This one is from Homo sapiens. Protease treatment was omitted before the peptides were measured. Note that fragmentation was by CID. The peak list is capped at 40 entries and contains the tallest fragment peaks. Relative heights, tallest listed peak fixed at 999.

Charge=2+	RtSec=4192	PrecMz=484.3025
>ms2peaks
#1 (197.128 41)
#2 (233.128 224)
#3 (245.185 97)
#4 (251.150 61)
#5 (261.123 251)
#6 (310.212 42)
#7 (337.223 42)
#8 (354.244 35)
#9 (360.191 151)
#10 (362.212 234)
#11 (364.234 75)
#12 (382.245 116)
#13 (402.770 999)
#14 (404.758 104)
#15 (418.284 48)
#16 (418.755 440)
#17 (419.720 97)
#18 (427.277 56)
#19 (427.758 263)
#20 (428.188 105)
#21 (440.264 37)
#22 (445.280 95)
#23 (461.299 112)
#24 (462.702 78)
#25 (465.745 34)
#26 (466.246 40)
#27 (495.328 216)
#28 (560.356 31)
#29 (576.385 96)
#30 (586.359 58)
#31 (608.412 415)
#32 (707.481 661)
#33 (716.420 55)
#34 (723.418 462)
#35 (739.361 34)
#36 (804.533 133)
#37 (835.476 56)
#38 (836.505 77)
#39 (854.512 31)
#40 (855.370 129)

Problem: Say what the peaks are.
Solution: 197.128 (internal-PV) | 233.128 (a2) | 245.185 (y2) | 251.150 (internal-IH) | 261.123 (b2) | 310.212 (internal-PVI) | 354.244 (y6++) | 360.191 (b3) | 362.212 (b6++) | 364.234 (y3-H2O) | 382.245 (y3) | 402.770 (y7++) | 418.755 (b7++) | 495.328 (y4) | 560.356 (internal-PVIIH) | 586.359 (b5) | 608.412 (y5) | 707.481 (y6) | 723.418 (b6) | 804.533 (y7) | 836.505 (b7)

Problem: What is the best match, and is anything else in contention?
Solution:
1. YPVIIHLI, probability 0.99